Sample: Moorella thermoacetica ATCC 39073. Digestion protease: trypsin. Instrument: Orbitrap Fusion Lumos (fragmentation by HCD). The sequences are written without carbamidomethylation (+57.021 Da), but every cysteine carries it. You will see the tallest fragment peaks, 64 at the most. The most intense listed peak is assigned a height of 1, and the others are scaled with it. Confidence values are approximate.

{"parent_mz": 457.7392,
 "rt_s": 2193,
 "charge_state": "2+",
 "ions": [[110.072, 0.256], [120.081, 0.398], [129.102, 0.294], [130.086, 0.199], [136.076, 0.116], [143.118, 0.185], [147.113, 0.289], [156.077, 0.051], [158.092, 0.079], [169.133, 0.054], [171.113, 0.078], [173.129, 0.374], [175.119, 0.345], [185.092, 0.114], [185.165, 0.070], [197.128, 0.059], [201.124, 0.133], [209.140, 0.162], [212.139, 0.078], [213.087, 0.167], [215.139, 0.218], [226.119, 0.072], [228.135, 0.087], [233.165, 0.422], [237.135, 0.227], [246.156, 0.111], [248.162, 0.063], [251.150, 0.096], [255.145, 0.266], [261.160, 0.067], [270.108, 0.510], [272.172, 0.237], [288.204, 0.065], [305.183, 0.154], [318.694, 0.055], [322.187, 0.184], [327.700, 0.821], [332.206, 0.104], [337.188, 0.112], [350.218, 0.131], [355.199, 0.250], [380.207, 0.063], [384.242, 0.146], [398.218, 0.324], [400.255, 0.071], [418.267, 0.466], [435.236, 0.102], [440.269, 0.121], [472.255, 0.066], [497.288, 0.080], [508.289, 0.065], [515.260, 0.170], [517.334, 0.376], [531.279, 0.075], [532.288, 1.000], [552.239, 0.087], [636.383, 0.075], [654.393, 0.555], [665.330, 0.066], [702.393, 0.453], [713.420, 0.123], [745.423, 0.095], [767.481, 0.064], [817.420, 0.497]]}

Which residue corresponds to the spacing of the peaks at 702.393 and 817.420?
Peak-to-peak difference 115.027; matches aspartate (D), residue mass 115.027.

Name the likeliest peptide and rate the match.
PDGLPPYR
Assignment confidence: 0.98

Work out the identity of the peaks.
136.076: immonium Y, 158.092: y1-NH3, 175.119: y1, 185.092: a2, 213.087: b2, 270.108: b3, 435.236: y3, 515.260: y4-NH3, 532.288: y4, 702.393: y6, 817.420: y7

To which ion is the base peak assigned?
For m/z 532.288, the assignment is y4: the last 4 residues (PPYR), charge 1+.

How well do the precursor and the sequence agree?
The error is -2.1 ppm relative to the theoretical m/z of 457.7402.

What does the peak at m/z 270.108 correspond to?
The ion b3 accounts for m/z 270.108: the first 3 residues (PDG), charge 1+.